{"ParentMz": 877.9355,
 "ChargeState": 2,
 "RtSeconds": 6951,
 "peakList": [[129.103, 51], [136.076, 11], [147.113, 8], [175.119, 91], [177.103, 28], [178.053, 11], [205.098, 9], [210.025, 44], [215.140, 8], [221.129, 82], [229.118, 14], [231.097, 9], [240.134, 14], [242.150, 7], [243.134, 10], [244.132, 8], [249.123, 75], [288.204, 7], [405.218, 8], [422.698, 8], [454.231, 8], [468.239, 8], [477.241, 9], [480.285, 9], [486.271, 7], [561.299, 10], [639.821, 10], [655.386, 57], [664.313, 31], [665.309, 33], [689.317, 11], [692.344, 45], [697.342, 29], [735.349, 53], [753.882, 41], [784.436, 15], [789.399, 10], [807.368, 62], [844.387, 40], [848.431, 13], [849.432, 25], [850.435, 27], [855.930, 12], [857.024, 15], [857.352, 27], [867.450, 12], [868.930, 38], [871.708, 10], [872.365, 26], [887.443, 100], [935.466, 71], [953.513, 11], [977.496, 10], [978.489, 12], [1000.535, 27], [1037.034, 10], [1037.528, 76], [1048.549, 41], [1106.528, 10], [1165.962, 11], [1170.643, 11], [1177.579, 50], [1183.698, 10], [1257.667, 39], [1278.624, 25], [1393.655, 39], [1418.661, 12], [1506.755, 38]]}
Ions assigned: 175.12 = y(1) | 215.14 = internal EI-CO | 221.13 = a(2) | 229.12 = internal LD | 231.10 = internal TE | 243.13 = internal EI | 244.13 = internal KD | 249.12 = b(2) | 468.24 = y(8) 2+ | 477.24 = b(4) | 561.30 = y(5) | 639.82 = y(11) 2+ | 689.32 = b(6)-H2O | 692.34 = y(6) | 697.34 = y(12) 2+ | 753.88 = y(13) 2+ | 807.37 = y(7) | 868.93 = precursor-H2O 2+ | 935.47 = y(8) | 1048.55 = y(9) | 1177.58 = y(10) | 1278.62 = y(11) | 1393.66 = y(12) | 1506.76 = y(13)
Best candidate: TFLDTEIKDMSALDR (99%)
Calculated mass: 1753.8557 Da
Precursor mass error: +0.5 ppm
Share of listed intensity explained: 46%
Bond coverage: 10 of 14
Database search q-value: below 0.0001

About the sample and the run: Proteins were cut into peptides with trypsin. Instrument: Q Exactive.